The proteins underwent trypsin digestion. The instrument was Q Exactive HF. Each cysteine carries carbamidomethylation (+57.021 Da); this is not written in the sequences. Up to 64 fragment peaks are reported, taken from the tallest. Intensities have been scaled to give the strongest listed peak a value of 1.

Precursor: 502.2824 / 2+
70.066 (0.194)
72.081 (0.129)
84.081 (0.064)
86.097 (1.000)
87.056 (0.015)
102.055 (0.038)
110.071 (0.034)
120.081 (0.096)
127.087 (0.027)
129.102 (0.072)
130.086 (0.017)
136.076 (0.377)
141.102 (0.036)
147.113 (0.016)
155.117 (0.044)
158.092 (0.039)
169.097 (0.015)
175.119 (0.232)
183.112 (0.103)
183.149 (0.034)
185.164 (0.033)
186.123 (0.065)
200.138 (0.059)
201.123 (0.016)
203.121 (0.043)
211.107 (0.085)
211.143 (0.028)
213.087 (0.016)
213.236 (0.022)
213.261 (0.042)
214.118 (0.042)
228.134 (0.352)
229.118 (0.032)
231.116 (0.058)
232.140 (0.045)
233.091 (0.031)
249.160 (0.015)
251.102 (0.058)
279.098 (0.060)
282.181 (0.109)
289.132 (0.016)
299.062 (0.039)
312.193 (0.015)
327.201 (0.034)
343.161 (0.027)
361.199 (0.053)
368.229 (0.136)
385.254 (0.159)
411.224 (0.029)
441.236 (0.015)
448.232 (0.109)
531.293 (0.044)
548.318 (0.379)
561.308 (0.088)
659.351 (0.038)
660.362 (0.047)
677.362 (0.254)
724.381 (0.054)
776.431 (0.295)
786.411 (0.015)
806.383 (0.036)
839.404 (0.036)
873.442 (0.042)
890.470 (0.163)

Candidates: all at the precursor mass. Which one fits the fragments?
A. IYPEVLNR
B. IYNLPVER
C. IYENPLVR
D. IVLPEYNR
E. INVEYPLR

E.

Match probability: 0.99
Assignments: 175.119 (y1) | 385.254 (y3) | 548.318 (y4) | 677.362 (y5) | 776.431 (y6) | 890.470 (y7) | 228.134 (b2) | 327.201 (b3) | 158.092 (y1-NH3) | 368.229 (y3-NH3) | 531.293 (y4-NH3) | 659.351 (y5-H2O) | 873.442 (y7-NH3) | 211.107 (b2-NH3) | 200.138 (a2) | 183.149 (internal PL-CO) | 186.123 (internal NV-CO) | 201.123 (internal VE-CO) | 211.143 (internal PL) | 214.118 (internal NV) | 229.118 (internal VE) | 343.161 (internal NVE) | 70.066 (Imm-P) | 72.081 (Imm-V) | 86.097 (Imm-L/I) | 87.056 (Imm-N) | 102.055 (Imm-E) | 136.076 (Imm-Y)